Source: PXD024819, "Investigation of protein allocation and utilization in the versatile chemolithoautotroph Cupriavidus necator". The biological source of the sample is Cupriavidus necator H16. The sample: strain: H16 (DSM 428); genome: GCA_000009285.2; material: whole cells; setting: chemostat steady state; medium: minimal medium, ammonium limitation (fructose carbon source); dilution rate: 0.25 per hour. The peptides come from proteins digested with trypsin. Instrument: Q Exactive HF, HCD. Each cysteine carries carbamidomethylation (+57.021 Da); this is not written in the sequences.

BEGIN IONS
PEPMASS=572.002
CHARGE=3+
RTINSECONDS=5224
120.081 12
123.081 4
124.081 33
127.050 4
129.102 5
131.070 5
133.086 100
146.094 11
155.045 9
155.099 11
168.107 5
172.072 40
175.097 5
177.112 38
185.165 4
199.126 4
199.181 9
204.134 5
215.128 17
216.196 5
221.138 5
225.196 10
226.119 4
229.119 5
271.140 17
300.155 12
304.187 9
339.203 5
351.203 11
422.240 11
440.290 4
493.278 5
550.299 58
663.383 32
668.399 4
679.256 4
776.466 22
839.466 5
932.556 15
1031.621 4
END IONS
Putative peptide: GNVIDLAVGVIIGAAFGK
Estimated probability: 99%
Modifications: none; Monoisotopic mass: 1712.9825 Da; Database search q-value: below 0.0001; Protein: Large-conductance mechanosensitive channel (mscL, Q0K6A4); Protein's organism: Cupriavidus necator; Stretches of unproven order: G1-N2, I4-A7, G17-K18
Assigned peaks:
F immonium: 120.081
y1-H2O: 129.102
b2-NH3: 155.045
b2: 172.072
y2: 204.134
int. ID: 229.119
b3: 271.140
int. DLA: 300.155
y3: 351.203
y4: 422.240
y5: 493.278
y6: 550.299
y7: 663.383
y8: 776.466
b9: 839.466
y10: 932.556
y11: 1031.621